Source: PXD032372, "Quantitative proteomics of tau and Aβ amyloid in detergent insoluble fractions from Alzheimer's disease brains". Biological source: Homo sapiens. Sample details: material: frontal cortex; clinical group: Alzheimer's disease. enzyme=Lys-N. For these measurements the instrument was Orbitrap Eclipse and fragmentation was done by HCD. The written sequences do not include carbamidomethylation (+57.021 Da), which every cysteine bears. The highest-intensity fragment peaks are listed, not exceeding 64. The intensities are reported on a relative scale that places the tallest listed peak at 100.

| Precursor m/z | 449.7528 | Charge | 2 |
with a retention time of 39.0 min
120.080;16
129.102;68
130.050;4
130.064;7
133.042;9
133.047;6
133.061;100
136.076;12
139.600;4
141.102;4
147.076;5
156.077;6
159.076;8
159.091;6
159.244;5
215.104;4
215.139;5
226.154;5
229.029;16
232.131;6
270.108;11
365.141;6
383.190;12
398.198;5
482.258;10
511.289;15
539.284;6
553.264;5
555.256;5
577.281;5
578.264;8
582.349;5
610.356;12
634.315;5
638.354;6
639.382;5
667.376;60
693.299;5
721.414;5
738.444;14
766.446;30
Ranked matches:
  KPGDLVGVN (confident, 99%)
Modifications: none
Chemical formula: C39H67N11O13
Precursor error: -1.0 ppm
Explained intensity: 53%
Bonds covered: 6 of 8
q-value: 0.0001
Precursor neutral mass: 897.491 Da
Stretches of unproven order: K1-P2, G3-D4
Marked peaks: 133.061 -> y1 | 667.376 -> b7 | 766.446 -> b8 | 511.289 -> b5 | 610.356 -> b6 | 383.190 -> int. PGDL | 270.108 -> int. PGD | 482.258 -> int. PGDLV | 539.284 -> int. PGDLVG | 232.131 -> y2 | 398.198 -> b4 | 226.154 -> b2 | 639.382 -> a7 | 215.104 -> y2-NH3